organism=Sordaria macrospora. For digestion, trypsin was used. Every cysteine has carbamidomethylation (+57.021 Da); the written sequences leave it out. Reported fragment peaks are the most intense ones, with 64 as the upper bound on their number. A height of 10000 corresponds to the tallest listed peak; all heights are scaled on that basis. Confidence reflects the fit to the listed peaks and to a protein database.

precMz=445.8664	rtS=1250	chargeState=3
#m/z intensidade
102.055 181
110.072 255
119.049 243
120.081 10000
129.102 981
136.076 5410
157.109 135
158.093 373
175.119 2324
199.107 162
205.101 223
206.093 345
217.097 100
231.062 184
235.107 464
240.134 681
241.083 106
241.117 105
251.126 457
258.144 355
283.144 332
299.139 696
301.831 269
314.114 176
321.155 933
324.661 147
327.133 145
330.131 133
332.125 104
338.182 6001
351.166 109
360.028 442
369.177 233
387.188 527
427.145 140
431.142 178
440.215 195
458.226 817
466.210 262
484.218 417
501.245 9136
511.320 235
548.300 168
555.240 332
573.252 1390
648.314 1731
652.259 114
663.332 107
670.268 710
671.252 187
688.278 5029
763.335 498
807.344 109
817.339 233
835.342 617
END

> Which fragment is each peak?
{"175.119": "y1 +R", "338.182": "y2 +Y", "501.245": "y3 +Y", "251.126": "y3^2", "648.314": "y4 +F", "324.661": "y4^2", "763.335": "y5 +D", "258.144": "b2 +KE", "387.188": "b3 +E", "458.226": "b4 +A", "573.252": "b5 +D", "688.278": "b6 +D", "835.342": "b7 +F", "157.109": "y1-H2O", "158.093": "y1-NH3", "321.155": "y2-NH3", "484.218": "y3-NH3", "240.134": "b2-H2O", "241.117": "b2-NH3", "369.177": "b3-H2O", "440.215": "b4-H2O", "555.240": "b5-H2O", "670.268": "b6-H2O", "671.252": "b6-NH3", "817.339": "b7-H2O", "231.062": "int(DD)", "299.139": "int(YY-CO)", "327.133": "int(YY)", "330.131": "int(EEA)", "431.142": "int(EADD)", "102.055": "imm(E)", "120.081": "imm(F)", "136.076": "imm(Y)"}

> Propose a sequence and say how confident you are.
1) KEEADDFYYR - secure, 99%

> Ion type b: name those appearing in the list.
b2, b3, b4, b5, b6 and b7.

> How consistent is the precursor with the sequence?
The deviation from the calculated m/z of 445.8666 is -0.4 ppm.